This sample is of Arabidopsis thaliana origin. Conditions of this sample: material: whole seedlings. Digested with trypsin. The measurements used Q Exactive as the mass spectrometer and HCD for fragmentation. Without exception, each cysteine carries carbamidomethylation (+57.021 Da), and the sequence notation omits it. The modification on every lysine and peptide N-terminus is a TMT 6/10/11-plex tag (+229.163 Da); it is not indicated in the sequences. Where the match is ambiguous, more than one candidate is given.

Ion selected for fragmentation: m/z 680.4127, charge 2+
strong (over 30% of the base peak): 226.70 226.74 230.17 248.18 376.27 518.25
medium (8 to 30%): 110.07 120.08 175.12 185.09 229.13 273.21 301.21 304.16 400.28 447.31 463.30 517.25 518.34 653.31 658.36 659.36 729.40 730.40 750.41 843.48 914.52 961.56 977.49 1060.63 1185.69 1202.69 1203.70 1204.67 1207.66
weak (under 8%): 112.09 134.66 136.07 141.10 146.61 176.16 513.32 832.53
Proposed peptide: AVEEALAAK
Assignment confidence: 99%
Next best: nothing close
Elemental formula: C55[13C]8H108N12[15N]2O18 | Theoretical neutral mass: 1358.8175 Da | Precursor error: -4.9 ppm | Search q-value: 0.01 | Neutral mass: 1358.811 Da | Stretches of unproven order: V2-E4, L6-A7
Peak assignments:
230.17: cleaved tag
376.27: y1
301.21: b1
447.31: y2
729.40: b5
658.36: b4
273.21: a1